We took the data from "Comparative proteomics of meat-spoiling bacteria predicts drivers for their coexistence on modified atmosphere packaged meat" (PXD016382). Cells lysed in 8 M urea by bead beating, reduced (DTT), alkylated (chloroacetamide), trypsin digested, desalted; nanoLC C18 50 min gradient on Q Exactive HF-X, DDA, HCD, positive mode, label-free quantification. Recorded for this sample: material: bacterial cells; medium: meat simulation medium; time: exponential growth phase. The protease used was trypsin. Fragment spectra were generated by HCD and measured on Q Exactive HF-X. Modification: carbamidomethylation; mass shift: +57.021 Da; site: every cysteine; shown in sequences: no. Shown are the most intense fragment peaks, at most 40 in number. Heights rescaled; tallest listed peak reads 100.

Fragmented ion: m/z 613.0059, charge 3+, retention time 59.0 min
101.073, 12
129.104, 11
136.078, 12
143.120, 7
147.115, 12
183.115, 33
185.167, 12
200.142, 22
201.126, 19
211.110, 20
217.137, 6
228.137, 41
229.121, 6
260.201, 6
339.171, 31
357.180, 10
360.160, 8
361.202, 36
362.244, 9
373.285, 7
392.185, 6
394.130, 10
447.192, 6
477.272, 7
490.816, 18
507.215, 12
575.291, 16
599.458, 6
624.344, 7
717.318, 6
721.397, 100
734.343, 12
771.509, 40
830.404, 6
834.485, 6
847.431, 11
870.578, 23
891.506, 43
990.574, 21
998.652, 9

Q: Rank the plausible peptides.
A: LNLDDYLVGIPFDSKK
How sure: almost certain, 99%
Competing matches: n/a

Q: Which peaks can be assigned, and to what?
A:
129.104,y(1)-H2O
136.078,imm Y
147.115,y(1)
200.142,a(2)
211.110,b(2)-NH3
228.137,b(2)
360.160,PFD internal
361.202,y(6) 2+
362.244,y(3)
392.185,DYL internal
394.130,DDY internal
447.192,PFDS internal
477.272,y(4)
507.215,LDDY internal
575.291,PFDSK internal
624.344,y(5)
717.318,b(6)-NH3
721.397,y(6)
734.343,b(6)
830.404,b(7)-NH3
834.485,y(7)
847.431,b(7)
891.506,y(8)
990.574,y(9)
Likely also present: EVQVGDLLLIK [z=2] - b(2) 229.121, y(2) 260.201, b(3) 357.180, y(3) 373.285, y(5) 599.458, y(7) 771.509, y(8) 870.578